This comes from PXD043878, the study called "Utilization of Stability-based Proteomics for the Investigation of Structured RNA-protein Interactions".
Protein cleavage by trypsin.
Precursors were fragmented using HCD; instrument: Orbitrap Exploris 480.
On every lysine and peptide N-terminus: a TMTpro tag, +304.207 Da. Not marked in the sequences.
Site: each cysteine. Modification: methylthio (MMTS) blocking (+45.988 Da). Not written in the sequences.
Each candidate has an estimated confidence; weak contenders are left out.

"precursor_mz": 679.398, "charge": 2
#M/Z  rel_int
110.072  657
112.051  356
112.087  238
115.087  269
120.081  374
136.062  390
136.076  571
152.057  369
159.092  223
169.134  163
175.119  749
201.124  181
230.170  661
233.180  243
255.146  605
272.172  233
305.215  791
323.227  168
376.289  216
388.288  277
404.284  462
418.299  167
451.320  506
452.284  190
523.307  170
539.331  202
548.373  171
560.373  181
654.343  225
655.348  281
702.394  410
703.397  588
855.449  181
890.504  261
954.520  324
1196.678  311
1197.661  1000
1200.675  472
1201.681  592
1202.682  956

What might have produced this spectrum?
VVGWSGPVPR
Match confidence: 99%
Not ruled out: nothing close

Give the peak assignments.
* 175.119 = y1
* 272.172 = y2
* 855.449 = y8
* 954.520 = y9
* 404.284 = b1
* 560.373 = b3
* 890.504 = b6
* 255.146 = y2-NH3
* 376.289 = a1
* 112.087 = immonium R-NH3
* 159.092 = immonium W
* 305.215 = intact tag